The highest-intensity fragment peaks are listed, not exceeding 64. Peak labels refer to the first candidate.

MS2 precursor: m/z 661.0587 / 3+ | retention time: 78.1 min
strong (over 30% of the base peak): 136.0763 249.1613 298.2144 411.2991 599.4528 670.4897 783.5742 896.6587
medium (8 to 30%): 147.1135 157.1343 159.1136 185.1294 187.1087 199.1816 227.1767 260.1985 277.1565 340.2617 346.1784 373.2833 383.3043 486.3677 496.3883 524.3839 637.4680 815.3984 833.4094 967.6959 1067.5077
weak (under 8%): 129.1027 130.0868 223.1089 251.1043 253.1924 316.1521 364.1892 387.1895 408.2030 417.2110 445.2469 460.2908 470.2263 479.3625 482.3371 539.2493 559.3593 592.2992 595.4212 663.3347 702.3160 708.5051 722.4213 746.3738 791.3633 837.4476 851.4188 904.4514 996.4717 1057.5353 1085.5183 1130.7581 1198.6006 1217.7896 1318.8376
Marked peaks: 147.1135 -> y1 +K; 260.1985 -> y2 +L; 373.2833 -> y3 +L; 486.3677 -> y4 +L; 599.4528 -> y5 +L; 670.4897 -> y6 +A; 783.5742 -> y7 +L; 896.6587 -> y8 +L; 967.6959 -> y9 +A; 1130.7581 -> y10 +Y; 1217.7896 -> y11 +S; 1318.8376 -> y12 +T; 277.1565 -> b2 +LY; 364.1892 -> b3 +S; 592.2992 -> b5 +VE; 663.3347 -> b6 +A; 851.4188 -> b8 +TS; 1085.5183 -> b10 +YA; 1198.6006 -> b11 +L; 129.1027 -> y1-H2O; 130.0868 -> y1-NH3; 346.1784 -> b3-H2O; 445.2469 -> b4-H2O; 746.3738 -> b7-H2O; 833.4094 -> b8-H2O; 996.4717 -> b9-H2O; 1067.5077 -> b10-H2O; 249.1613 -> a2; 157.1343 -> internal-AL-CO; 159.1136 -> internal-SV-CO; 185.1294 -> internal-AL; 187.1087 -> internal-SV; 199.1816 -> internal-LL-CO; 223.1089 -> internal-YS-CO; 227.1767 -> internal-LL; 251.1043 -> internal-YS; 298.2144 -> internal-ALL; 316.1521 -> internal-SVE; 340.2617 -> internal-LLL; 387.1895 -> internal-SVEA; 411.2991 -> internal-LLAL; 136.0763 -> immonium Y
Candidate sequences:
1. LYSVEATSYALLALLLLK (99%)
Modifications: none; Formula: C95H157N19O26; Backbone bonds with an ion: 15 of 17; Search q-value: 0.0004; Protein: Complement C3 (C3, A0A6J2C6Z1); Precursor neutral mass: 1980.154 Da; Order not shown by the fragments: L1-Y2, V4-E5
Likely co-fragmented peptide: MDTWLYLGYDYVTALR, 3+, precursor 660.66. Ions: 460.2908 -> y4; 559.3593 -> y5; 722.4213 -> y6; 837.4476 -> y7; 1057.5353 -> y9

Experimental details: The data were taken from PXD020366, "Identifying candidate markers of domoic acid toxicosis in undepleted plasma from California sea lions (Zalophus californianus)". Material from Zalophus californianus was analysed. Sample conditions: material: plasma, undepleted. Digestion enzyme: trypsin. Spectrometer: Orbitrap Fusion Lumos.